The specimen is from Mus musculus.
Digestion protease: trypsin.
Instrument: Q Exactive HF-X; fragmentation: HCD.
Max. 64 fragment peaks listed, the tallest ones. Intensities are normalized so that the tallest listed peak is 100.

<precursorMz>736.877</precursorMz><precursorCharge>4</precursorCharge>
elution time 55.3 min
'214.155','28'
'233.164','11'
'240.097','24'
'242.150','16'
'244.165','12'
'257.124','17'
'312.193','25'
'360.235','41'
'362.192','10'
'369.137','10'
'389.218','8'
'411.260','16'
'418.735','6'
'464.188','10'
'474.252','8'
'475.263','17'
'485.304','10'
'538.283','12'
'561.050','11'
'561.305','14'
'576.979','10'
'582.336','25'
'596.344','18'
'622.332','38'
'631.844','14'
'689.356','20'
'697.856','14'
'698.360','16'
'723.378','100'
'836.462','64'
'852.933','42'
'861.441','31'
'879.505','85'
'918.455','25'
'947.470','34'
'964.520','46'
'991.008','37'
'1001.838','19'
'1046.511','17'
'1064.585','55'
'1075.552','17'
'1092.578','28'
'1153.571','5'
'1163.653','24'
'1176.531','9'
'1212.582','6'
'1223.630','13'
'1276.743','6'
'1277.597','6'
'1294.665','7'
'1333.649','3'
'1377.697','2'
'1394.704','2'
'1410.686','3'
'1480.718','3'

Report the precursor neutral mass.
A neutral mass of 2943.479 Da follows from (m/z − 1.00728) × 4.

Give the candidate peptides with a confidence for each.
QLFYKRPDFAQQQAMQQLTFDGKR, probability 99%

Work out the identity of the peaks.
y3 +GKR 360.235; y4 +D 475.263; y5 +F 622.332; y6 +T 723.378; y6++ 362.192; y8 +QL 964.520; y9 +Q 1092.578; y10 +M 1223.630; y11 +A 1294.665; b2 +QL 242.150; b3 +F 389.218; b6++ +YKR 418.735; b11 1394.704; b11++ 697.856; b14++ +QQA 861.441; y8-NH3++ 474.252; y9-NH3 1075.552; y9-NH3++ 538.283; b11-NH3 1377.697; b11-NH3++ 689.356; b14-NH3++ 852.933; b15-NH3++ 918.455; b17-NH3++ 1046.511; b19-NH3++ 1153.571; a2 214.155; internal-QQ 257.124; b11++ iso1 698.360

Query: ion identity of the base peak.
The identity of the m/z 723.378 peak is y6: the last 6 residues (TFDGKR), charge 1+.

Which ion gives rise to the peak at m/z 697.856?
m/z 697.856 is assigned as b11++, that is, the first 11 residues (QLFYKRPDFAQ), charge 2+.

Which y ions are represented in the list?
y3, y4, y5, y6, y8, y9, y10 and y11.

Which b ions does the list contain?
b2, b3, b6, b11 and b14.